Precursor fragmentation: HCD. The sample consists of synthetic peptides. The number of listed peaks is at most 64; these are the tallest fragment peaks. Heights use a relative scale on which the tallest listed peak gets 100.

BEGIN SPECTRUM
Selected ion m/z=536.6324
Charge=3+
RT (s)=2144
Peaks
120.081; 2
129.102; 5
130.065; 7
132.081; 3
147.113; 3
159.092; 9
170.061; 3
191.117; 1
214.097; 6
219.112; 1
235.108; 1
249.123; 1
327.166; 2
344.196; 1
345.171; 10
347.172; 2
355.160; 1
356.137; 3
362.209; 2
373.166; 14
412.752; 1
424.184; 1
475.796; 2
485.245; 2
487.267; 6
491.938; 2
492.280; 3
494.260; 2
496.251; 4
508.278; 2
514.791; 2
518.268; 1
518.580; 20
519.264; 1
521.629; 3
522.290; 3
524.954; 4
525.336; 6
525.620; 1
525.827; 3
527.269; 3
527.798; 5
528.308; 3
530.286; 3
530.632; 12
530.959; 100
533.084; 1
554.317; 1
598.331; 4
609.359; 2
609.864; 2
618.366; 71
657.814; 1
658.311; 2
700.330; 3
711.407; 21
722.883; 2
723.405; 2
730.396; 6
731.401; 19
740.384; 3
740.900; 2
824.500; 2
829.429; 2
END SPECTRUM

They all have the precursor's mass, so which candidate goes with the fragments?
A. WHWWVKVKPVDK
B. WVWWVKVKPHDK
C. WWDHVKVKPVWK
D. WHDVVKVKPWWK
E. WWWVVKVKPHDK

It is E, WWWVVKVKPHDK. Matched b and y ions by option: 3 for A, 8 for B, 5 for C, 4 for D and 11 for E.

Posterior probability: 99%
Ions assigned: y1 +K at 147.113, y4 +PHD at 496.251, y6 +VK at 723.405, y6^2 at 362.209, y8^2 +VK at 475.796, y9^2 +V at 525.336, y10^2 +W at 618.366, y11^2 +W at 711.407, b2 +WW at 373.166, b4 +WV at 658.311, b11^2 at 731.401, y1-18 at 129.102, y10-18^2 at 609.359, y10-17^2 at 609.864, b2-18 at 355.160, b11-17^2 at 722.883, a2 at 345.171, prec-18^3 at 530.632, prec-17^3 at 530.959, immonium W at 159.092